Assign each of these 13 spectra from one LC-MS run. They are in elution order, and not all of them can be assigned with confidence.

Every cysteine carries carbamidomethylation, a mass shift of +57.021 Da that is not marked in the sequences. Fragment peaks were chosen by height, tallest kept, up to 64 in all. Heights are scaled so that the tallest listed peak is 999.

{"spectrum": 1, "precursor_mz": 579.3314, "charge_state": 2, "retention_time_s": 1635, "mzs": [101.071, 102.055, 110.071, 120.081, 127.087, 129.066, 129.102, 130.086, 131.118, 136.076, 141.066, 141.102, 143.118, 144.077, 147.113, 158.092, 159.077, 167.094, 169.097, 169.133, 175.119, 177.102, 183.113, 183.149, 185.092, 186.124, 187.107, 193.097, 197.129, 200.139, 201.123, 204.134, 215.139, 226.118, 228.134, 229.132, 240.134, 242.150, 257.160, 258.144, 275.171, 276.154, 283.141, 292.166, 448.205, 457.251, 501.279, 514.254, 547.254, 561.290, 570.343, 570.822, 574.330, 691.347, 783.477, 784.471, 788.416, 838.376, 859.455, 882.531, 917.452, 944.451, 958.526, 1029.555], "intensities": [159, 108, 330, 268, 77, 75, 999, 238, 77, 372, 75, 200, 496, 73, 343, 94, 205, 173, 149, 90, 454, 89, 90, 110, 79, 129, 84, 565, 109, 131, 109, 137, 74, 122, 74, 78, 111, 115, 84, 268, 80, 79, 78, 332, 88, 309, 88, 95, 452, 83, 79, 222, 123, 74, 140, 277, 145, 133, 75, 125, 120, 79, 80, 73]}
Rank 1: KAAVNLLGDEK - 99%
Mass error: +2.6 ppm
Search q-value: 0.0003
Protein match: Receptor expression-enhancing protein (REEP5, A0A9L0RD83)
Position in protein: 176-186
Order not fixed by the main ion series: A3-V4, N5-L6, G8-D9
What each peak is:
102.055: immonium E
129.102: y1-18
130.086: y1-17
147.113: y1
183.113: b2-17
200.139: b2
258.144: y2-18
276.154: y2
448.205: y4
561.290: y5
570.822: precursor-17^2
788.416: y7
958.526: y9
1029.555: y10

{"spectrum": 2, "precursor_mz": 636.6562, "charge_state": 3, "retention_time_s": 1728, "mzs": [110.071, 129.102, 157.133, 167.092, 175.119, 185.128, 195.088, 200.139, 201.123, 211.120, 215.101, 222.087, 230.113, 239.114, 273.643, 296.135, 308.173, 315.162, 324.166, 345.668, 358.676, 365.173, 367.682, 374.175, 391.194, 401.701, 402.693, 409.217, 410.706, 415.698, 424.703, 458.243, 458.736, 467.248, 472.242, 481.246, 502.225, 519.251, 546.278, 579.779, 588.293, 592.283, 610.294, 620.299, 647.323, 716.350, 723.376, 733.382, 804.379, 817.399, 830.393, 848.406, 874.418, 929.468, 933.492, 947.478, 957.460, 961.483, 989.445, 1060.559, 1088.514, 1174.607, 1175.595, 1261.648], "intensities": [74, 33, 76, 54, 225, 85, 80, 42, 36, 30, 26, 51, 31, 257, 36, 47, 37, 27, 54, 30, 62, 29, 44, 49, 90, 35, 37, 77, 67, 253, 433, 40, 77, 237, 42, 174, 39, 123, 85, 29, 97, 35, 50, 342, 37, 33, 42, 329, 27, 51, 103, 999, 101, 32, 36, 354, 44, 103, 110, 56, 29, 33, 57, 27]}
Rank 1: THGIHTSNIVDLTQTDR - 99%
Mass error: -1.5 ppm
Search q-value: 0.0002
Protein match: Uterocalin (Q28388)
Position in protein: 158-174
Order not fixed by the main ion series: T1-H2, T15-D16
What each peak is:
110.071: immonium H
167.092: internal-HG-28
175.119: y1
195.088: internal-HG
211.120: a2
215.101: internal-VD
230.113: internal-TQ
239.114: b2
273.643: b5^2
296.135: b3
308.173: internal-HGI
315.162: b6-18^2
324.166: b6^2
358.676: b7-18^2
367.682: b7^2
391.194: y3
409.217: b4
415.698: b8-18^2
424.703: b8^2
472.242: b9-18^2
481.246: b9^2
502.225: y4-17
519.251: y4
546.278: b5
579.779: b11-17^2
588.293: b11^2
620.299: y5
647.323: b6
716.350: b7-18
733.382: y6
830.393: b8-18
848.406: b8
929.468: y8-18
933.492: a9
947.478: y8
961.483: b9
1060.559: b10
1174.607: y10
1261.648: y11

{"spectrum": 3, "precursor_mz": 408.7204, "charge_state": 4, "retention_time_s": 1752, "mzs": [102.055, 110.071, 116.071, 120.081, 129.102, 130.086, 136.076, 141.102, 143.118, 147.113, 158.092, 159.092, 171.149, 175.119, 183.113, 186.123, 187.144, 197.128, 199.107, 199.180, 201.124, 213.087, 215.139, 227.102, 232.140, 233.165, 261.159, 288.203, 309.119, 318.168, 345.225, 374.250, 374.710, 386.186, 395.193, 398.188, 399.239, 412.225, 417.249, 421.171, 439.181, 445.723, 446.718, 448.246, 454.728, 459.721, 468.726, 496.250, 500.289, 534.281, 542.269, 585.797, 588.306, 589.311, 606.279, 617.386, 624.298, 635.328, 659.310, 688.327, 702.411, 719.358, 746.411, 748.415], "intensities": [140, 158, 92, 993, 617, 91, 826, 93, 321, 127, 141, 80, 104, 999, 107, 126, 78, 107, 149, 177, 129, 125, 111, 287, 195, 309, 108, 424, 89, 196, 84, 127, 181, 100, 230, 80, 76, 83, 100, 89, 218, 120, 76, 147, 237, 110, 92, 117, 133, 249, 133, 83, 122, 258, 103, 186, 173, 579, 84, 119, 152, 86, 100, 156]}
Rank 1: GKPEPDIFLTCAKR - 99%
Mass error: +1.5 ppm
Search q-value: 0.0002
Protein match: Pseudouridine 5'-phosphatase (PUDP, F6Q1R8)
Position in protein: 151-164
Order not fixed by the main ion series: G1-K2, P3-D6, A12-K13
What each peak is:
102.055: immonium E
120.081: immonium F
158.092: y1-17
175.119: y1
186.123: b2
318.168: y5^2
374.250: y3
374.710: y6^2
395.193: b4-17
439.181: internal-PEPD
448.246: y7^2
534.281: y4
624.298: b6
635.328: y5
748.415: y6

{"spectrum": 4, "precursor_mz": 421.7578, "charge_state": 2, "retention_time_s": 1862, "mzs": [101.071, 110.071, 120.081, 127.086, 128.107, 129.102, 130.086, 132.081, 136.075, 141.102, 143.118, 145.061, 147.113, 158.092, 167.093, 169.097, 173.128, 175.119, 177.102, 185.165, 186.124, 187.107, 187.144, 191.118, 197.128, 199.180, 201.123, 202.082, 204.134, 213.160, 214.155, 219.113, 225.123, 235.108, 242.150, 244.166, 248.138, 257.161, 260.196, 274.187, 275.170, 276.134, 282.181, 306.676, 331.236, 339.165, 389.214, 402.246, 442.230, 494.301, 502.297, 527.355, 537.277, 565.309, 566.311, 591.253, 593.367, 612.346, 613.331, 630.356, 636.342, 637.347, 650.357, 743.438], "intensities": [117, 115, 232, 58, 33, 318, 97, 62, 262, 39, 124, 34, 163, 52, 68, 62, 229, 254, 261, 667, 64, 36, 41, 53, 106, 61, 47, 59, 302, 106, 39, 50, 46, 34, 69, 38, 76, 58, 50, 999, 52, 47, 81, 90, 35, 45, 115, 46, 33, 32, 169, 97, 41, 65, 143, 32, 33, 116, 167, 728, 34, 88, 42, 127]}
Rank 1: VIQLDVR - 99%
Mass error: -1.3 ppm
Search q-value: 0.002
Order not fixed by the main ion series: none
What each peak is:
101.071: immonium Q
158.092: y1-17
175.119: y1
185.165: a2
213.160: b2
214.155: internal-IQ-28
242.150: internal-IQ
257.161: y2-17
274.187: y2
306.676: y5-18^2
389.214: y3
502.297: y4
612.346: y5-18
613.331: y5-17
630.356: y5
743.438: y6

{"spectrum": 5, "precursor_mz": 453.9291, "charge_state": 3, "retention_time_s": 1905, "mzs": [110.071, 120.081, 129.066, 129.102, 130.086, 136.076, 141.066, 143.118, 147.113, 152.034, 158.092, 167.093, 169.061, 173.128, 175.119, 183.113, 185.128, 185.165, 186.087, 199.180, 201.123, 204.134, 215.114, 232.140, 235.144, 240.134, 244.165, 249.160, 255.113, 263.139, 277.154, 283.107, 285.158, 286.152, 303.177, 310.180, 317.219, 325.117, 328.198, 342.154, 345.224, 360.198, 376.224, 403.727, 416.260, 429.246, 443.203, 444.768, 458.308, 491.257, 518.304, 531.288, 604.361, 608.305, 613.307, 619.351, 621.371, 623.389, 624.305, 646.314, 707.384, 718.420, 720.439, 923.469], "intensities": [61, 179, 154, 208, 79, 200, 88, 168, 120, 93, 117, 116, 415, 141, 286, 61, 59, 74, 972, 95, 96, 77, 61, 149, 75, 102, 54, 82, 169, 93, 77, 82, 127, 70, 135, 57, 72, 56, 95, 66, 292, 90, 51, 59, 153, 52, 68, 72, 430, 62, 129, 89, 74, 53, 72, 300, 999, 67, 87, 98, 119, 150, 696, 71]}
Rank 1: NPFLAVVTTNRK - 90%
Mass error: -1.1 ppm
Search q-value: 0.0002
Protein match: NADPH--cytochrome P450 reductase (POR, A0A9L0S2P0)
Position in protein: 339-350
Order not fixed by the main ion series: N1-L4, A5-V6, T9-R11
What each peak is:
120.081: immonium F
129.102: y1-18
130.086: y1-17
147.113: y1
310.180: y5^2
444.768: y8^2
518.304: y4
619.351: y5
718.420: y6

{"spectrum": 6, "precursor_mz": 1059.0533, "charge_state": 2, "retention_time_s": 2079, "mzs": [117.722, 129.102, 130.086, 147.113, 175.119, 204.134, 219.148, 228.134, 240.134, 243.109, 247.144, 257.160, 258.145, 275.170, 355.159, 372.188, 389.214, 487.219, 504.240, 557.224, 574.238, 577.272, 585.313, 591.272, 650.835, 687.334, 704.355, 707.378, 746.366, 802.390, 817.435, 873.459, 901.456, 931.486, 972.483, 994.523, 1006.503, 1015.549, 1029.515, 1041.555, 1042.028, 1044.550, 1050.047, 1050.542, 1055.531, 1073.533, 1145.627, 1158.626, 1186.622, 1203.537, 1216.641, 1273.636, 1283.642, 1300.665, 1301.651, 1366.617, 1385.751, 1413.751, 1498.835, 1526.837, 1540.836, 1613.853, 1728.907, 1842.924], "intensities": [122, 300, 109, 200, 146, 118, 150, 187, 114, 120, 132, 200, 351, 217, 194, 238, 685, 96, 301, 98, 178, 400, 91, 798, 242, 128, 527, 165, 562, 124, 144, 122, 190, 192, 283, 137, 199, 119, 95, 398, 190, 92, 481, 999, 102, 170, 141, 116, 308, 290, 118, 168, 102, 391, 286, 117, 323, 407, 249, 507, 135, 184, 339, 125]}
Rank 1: EFSGRPQVATLNILSDNQK - 99%
Mass error: +0.4 ppm
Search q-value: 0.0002
Protein match: Steroid 17-alpha-hydroxylase/17,20 lyase (CYP17A1, Q95328)
Position in protein: 92-110
Order not fixed by the main ion series: F2-R5, P6-Q7
What each peak is:
129.102: y1-18
130.086: y1-17
147.113: y1
228.134: internal-QV
243.109: internal-NQ
257.160: y2-18
258.145: y2-17
275.170: y2
372.188: y3-17
389.214: y3
487.219: y4-17
504.240: y4
574.238: y5-17
577.272: b5
585.313: b11-17^2
591.272: y5
650.835: b12^2
687.334: y6-17
704.355: y6
707.378: b13^2
802.390: b7
817.435: y7
873.459: a8
901.456: b8
931.486: y8
972.483: b9
994.523: y18^2
1044.550: y9
1050.047: precursor-18^2
1050.542: precursor-17^2
1055.531: b10-18
1073.533: b10
1145.627: y10
1158.626: a11
1186.622: b11
1216.641: y11
1283.642: b12-17
1300.665: b12
1385.751: a13
1413.751: b13
1498.835: a14
1526.837: b14
1540.836: y14
1613.853: b15
1728.907: b16
1842.924: b17

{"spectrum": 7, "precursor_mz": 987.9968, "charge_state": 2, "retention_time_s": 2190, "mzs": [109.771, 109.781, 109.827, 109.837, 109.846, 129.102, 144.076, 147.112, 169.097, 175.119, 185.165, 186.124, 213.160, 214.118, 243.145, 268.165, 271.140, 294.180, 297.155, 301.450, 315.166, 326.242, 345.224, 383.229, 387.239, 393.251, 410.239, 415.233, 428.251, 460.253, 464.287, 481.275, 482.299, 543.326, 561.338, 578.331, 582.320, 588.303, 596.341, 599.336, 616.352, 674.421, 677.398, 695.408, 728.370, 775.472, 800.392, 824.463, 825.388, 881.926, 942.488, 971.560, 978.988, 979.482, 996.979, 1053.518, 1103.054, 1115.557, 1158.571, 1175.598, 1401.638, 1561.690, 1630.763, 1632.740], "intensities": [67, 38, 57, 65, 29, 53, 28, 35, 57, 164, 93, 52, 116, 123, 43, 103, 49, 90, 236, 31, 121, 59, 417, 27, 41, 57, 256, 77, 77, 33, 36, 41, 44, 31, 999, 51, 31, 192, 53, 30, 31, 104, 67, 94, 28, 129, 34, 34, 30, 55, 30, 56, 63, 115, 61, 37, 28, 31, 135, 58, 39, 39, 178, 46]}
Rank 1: VILACNEPFWERDGIR - 90%
Mass error: +0.4 ppm
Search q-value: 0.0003
Protein match: Amine oxidase (LOC100147151, F7CWC8)
Position in protein: 354-369
Order not fixed by the main ion series: V1-I2, A4-E7, P8-E11, G14-I15
What each peak is:
175.119: y1
185.165: a2
213.160: b2
326.242: b3
345.224: y3
460.253: y4
588.303: y9^2
599.336: y5-17
616.352: y5
728.370: y6-17
800.392: b7
825.388: y13^2
881.926: y14^2
978.988: precursor-18^2
979.482: precursor-17^2
1158.571: y9-17
1175.598: y9
1401.638: y11-17
1561.690: y12-17
1630.763: b13
1632.740: y13-17

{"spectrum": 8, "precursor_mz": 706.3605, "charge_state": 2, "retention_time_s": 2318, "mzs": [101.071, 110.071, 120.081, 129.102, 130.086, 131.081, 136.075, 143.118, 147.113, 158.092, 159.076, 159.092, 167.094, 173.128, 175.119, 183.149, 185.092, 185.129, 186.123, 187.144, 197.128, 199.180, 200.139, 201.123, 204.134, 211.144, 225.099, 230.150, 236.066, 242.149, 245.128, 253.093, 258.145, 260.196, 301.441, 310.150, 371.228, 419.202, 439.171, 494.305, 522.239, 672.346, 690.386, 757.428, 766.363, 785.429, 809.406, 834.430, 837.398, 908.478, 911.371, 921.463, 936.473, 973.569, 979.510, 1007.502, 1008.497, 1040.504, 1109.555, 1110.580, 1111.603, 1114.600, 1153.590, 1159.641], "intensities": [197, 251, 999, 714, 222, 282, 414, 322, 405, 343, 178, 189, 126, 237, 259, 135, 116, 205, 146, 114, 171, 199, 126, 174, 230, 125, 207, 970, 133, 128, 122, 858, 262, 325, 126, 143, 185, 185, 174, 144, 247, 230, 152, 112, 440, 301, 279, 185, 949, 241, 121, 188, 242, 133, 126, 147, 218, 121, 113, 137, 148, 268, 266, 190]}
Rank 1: DHWETELLQLK - 99%
Mass error: -5.6 ppm
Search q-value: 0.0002
Protein match: Calcium-binding and coiled-coil domain-containing protein 2 (CALCOCO2, A0A5F5Q1K7)
Position in protein: 203-213
Order not fixed by the main ion series: D1-H2, E4-Q9
What each peak is:
101.071: immonium Q
110.071: immonium H
129.102: y1-18
130.086: y1-17
147.113: y1
159.092: immonium W
225.099: a2
253.093: b2
260.196: y2
371.228: y3-17
439.171: b3
1159.641: y9

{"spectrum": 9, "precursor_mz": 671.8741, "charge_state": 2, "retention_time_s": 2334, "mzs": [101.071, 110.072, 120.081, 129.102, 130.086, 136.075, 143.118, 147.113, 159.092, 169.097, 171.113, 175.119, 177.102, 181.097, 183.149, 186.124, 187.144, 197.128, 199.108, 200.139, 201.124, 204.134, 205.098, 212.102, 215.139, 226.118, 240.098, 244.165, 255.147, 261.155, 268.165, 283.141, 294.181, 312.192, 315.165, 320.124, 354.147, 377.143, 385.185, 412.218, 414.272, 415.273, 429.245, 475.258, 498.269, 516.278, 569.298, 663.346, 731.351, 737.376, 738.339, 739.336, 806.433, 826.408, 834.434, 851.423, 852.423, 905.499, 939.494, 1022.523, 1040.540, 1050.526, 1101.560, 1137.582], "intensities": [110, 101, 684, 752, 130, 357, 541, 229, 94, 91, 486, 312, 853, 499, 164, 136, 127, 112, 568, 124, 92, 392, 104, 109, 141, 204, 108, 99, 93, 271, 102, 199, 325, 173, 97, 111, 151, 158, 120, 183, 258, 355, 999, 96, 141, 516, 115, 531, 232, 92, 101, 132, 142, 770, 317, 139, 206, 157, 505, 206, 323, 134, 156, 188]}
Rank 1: KLYWLDTYLK - 60% or none of these - 40%
What each peak is:
129.102: y1-18
130.086: y1-17
136.075: immonium Y
147.113: y1
159.092: immonium W
1101.560: y8

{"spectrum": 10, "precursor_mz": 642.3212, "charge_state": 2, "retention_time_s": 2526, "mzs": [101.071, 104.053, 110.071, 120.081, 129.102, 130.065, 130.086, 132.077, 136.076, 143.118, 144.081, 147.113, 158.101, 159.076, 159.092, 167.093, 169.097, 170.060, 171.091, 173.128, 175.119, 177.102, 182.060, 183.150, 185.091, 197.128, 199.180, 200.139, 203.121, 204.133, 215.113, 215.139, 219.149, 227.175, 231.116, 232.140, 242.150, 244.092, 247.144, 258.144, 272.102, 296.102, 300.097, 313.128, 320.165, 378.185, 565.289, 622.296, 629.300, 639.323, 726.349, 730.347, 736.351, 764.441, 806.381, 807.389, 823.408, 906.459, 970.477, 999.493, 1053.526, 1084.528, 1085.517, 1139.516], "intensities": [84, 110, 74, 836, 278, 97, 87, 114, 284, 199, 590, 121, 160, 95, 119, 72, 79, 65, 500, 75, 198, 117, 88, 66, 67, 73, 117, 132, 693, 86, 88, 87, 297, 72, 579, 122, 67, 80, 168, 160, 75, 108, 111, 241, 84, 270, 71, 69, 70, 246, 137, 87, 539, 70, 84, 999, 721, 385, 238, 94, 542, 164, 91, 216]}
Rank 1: MVFVAGNFWGR - 99%
Mass error: -0.2 ppm
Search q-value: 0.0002
Order not fixed by the main ion series: M1-V2, G6-N7, F8-W9
What each peak is:
104.053: immonium M
120.081: immonium F
159.092: immonium W
175.119: y1
203.121: a2
215.113: y2-17
219.149: internal-VF-28
231.116: b2
232.140: y2
247.144: internal-VF
378.185: b3
565.289: y4
736.351: y6
807.389: y7
906.459: y8
1053.526: y9

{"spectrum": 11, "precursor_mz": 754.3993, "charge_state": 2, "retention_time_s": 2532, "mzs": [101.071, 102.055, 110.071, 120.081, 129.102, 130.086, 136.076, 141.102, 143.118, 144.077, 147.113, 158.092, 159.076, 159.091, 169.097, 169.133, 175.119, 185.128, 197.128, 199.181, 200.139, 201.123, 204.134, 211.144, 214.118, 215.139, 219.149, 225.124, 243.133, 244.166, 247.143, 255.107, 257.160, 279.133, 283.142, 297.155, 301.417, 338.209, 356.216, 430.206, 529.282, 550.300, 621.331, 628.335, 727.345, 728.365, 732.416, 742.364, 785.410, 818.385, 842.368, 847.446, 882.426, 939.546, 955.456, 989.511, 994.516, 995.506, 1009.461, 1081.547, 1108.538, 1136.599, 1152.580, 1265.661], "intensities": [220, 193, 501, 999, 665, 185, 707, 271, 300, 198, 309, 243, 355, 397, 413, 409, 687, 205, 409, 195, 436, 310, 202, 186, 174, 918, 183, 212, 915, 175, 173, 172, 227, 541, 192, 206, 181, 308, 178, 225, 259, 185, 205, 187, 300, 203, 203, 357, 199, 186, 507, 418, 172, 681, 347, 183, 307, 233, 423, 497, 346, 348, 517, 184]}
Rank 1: ELLASFDSALQSVK - 99%
Mass error: -5.9 ppm
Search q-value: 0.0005
Protein match: E3 SUMO-protein ligase RanBP2 (RANBP2, F6RGL2)
Position in protein: 380-393
Order not fixed by the main ion series: E1-L2, S8-V13
What each peak is:
101.071: immonium Q
102.055: a1
120.081: immonium F
129.102: y1-18
130.086: y1-17
147.113: y1
215.139: a2
225.124: b2-18
243.133: b2
338.209: b3-18
356.216: b3
732.416: y7
847.446: y8
994.516: y9
1081.547: y10
1152.580: y11
1265.661: y12

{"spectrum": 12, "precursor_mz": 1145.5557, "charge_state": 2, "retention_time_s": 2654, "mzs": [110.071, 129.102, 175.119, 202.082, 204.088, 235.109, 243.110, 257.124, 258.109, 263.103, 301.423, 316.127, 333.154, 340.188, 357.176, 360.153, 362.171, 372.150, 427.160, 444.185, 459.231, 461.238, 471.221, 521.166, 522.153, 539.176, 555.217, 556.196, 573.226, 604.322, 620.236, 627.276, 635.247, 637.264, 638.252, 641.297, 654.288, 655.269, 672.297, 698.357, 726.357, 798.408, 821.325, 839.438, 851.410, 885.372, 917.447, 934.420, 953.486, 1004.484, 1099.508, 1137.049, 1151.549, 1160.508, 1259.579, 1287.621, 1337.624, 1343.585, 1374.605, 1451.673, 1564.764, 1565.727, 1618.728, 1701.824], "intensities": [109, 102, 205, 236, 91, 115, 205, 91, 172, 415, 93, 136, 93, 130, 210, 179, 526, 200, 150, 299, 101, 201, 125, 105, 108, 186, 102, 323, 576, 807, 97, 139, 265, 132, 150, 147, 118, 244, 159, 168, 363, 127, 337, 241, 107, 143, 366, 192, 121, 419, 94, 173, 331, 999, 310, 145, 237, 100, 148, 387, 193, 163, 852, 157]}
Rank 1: DFVVQHLNWFSPTDGVICR - 99%
Mass error: -1.4 ppm
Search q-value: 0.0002
Protein match: Sushi domain containing 2 (SUSD2, F6QE14)
Position in protein: 77-95
Order not fixed by the main ion series: D1-F2, P12-D14, G15-C18
What each peak is:
110.071: immonium H
175.119: y1
235.109: a2
263.103: b2
362.171: b3
461.238: b4
604.322: y5
698.357: a6
726.357: b6
839.438: b7
851.410: y14^2
917.447: y8
953.486: b8
1004.484: y9
1137.049: precursor-17^2
1151.549: y10
1337.624: y11
1451.673: y12
1564.764: y13
1701.824: y14

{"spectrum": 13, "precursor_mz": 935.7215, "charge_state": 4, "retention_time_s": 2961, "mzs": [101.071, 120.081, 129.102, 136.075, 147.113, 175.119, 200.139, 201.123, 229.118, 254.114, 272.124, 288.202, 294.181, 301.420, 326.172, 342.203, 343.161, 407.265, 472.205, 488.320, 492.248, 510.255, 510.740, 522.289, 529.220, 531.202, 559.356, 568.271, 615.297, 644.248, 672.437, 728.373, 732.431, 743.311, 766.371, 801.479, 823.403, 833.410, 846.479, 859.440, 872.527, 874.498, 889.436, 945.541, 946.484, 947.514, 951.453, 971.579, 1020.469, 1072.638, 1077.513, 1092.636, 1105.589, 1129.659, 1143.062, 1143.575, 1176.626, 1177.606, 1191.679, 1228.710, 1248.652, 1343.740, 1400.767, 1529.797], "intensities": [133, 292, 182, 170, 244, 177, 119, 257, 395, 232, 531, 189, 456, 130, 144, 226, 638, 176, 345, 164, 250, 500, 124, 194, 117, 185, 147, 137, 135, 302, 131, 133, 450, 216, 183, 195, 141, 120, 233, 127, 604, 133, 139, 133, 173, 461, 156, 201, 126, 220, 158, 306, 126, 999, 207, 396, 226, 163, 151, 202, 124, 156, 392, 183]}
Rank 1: DLLASDIFAPPVSEPPGQTSPTGQSATQTNPLDLFK - 90%
Mass error: -1.6 ppm
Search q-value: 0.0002
Protein match: DAB adaptor protein 2 (DAB2, A0A9L0RRQ4)
Position in protein: 488-523
Order not fixed by the main ion series: D1-L2, A4-D6, F8-A9, P10-E14, P15-S20, P21-A26, T27-Q28, P31-L32
What each peak is:
101.071: immonium Q
120.081: immonium F
129.102: y1-18
147.113: y1
201.123: a2
229.118: b2
294.181: y2
326.172: internal-PLD
342.203: b3
343.161: internal-SPTG
407.265: y3
510.255: internal-PPVSE
522.289: y4
568.271: internal-PPGQTS
615.297: b6
728.373: b7
732.431: y6
846.479: y7
859.440: y16^2
946.484: b9
947.514: y8
1143.062: y22^2
1176.626: y10

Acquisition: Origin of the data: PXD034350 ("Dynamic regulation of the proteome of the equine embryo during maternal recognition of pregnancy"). Sample: Equus caballus. The study examines how the proteome and transcriptome of the equine embryo change during maternal recognition of pregnancy. Embryos were collected by uterine flushing from mares on days 10 to 13 after ovulation, and proteins were compared mainly between small (≤5 mm) and large (≥7 mm) embryos. Embryo samples concentrated on 10K Amicon filters, short SDS-PAGE, in-gel reduction, alkylation, LysC and trypsin digestion; nano-LC on a 50 cm C18 EasySpray column coupled to a Q Exactive HF-X, data-dependent acquisition, MaxQuant analysis. Sample conditions: material: embryo (conceptus). Protease: trypsin. Peptides were fragmented with HCD.